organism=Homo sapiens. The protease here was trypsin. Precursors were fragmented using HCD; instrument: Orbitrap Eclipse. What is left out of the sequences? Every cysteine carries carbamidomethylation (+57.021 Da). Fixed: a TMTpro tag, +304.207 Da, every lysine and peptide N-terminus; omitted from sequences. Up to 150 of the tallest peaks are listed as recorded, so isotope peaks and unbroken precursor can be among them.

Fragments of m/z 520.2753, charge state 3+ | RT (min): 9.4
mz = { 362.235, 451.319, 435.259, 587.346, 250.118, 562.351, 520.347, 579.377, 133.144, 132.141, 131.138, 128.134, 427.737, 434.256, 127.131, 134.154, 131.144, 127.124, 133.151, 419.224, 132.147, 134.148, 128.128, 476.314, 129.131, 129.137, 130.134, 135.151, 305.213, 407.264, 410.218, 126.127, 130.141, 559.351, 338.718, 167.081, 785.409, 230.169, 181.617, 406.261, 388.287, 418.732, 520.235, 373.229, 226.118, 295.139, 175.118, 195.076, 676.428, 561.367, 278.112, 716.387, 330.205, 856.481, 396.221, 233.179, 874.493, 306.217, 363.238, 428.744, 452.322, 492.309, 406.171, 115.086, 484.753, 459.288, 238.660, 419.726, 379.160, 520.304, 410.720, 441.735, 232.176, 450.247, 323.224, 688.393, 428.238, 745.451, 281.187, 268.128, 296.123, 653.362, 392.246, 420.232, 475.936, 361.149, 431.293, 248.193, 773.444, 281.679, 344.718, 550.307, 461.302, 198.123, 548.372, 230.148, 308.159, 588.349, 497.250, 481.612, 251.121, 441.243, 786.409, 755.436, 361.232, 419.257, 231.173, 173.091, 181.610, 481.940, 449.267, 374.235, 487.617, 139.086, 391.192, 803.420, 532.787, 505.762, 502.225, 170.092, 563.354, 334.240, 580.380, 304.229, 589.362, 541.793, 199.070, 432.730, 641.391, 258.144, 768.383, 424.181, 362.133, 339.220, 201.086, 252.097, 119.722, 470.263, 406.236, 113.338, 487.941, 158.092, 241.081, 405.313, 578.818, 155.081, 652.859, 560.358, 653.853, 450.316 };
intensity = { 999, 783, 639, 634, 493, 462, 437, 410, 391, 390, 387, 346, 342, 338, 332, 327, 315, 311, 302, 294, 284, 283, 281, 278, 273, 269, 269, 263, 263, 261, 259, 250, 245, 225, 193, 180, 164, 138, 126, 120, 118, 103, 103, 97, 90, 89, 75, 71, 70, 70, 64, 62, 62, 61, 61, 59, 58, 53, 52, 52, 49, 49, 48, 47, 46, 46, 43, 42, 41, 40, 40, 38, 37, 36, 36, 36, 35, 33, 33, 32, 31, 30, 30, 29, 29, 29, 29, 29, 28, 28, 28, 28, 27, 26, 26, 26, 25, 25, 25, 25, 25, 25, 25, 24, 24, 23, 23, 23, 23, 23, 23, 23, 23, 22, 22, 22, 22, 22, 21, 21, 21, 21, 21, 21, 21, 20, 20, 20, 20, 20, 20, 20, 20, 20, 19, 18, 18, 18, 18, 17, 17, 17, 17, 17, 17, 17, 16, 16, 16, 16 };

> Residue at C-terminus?
K, lysine.

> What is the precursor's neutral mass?
Taking the proton mass 1.00728 off the m/z and then multiplying by 3 gives 1557.804 Da.

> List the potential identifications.
GPQES[Phospho]PQK
Assignment confidence: 0.99

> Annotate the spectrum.
b1 = 362.24 | y1 = 451.32 | b3 = 587.35 | y2-17 = 562.35 | y2 = 579.38 | reporter ion = 133.14 | reporter ion = 132.14 | reporter ion = 131.14 | reporter ion = 128.13 | reporter ion = 127.13 | reporter ion = 134.15 | reporter ion = 131.14 | reporter ion = 127.12 | reporter ion = 133.15 | reporter ion = 132.15 | reporter ion = 134.15 | reporter ion = 128.13 | reporter ion = 129.13 | reporter ion = 129.14 | reporter ion = 130.13 | reporter ion = 135.15 | intact tag = 305.21 | reporter ion = 126.13 | reporter ion = 130.14 | a3 = 559.35 | y3^2+ = 338.72 | b5-98 = 785.41 | y4-98^2+ = 373.23 | internal PQ = 226.12 | y3 = 676.43 | y2-18 = 561.37 | b4 = 716.39 | y3-17^2+ = 330.21 | y5-98 = 874.49 | intact tag M+1 = 306.22 | b1 M+1 = 363.24 | y1 M+1 = 452.32 | b2 = 459.29 | a4 = 688.39 | y4-98 = 745.45 | a2 = 431.29 | y2-17^2+ = 281.68 | y7-98^2+ = 550.31 | internal PQ-28 = 198.12 | b3 M+1 = 588.35 | b5-98 M+1 = 786.41 | p-98^3+ = 487.62 | y2-17 M+1 = 563.35 | a1 = 334.24 | y2 M+1 = 580.38 | y3^2+ M+1 = 339.22 | a3 M+1 = 560.36

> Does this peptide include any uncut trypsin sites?
Zero missed sites.